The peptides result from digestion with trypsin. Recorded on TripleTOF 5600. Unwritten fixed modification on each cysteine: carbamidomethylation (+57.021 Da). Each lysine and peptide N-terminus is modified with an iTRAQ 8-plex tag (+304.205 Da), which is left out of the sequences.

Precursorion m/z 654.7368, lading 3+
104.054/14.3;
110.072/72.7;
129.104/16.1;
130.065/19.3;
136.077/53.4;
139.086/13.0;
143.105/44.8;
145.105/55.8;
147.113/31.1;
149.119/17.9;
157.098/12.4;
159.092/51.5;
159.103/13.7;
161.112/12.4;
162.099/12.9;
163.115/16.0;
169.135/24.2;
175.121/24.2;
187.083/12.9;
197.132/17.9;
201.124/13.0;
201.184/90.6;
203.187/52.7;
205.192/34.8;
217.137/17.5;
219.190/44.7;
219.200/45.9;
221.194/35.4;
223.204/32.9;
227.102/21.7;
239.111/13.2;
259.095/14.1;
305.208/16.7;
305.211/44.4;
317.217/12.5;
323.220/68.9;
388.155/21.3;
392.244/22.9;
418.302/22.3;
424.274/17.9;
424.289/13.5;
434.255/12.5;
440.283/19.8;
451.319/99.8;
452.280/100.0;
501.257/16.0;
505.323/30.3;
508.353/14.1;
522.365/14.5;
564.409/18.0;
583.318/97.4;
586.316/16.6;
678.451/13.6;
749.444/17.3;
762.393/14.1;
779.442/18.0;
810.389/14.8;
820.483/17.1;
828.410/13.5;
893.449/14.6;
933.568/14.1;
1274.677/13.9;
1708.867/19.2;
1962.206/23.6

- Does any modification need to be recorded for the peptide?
  None to report.

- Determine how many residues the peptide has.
  The peptide has 12 residues.

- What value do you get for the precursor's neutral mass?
  (m/z − 1.00728) × 3 = 1961.189 Da.

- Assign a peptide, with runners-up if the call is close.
  SLPFALTHLNLK
How sure: confident

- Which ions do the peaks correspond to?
  110.072	immonium H
305.211	whole tag
392.244	b1
451.319	y1
505.323	b2
564.409	y2
678.451	y3
749.444	b4
820.483	b5
933.568	b6
1962.206	precursor

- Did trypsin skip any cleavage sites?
  It has none.

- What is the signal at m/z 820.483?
  At m/z 820.483 the ion is b5, which denotes the first 5 residues (SLPFA), charge 1+.

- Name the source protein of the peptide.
  PDZ domain-containing protein (SCRIB, A0ABI7VWH2), residues 372 to 383.

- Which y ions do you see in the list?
  y1, y2 and y3.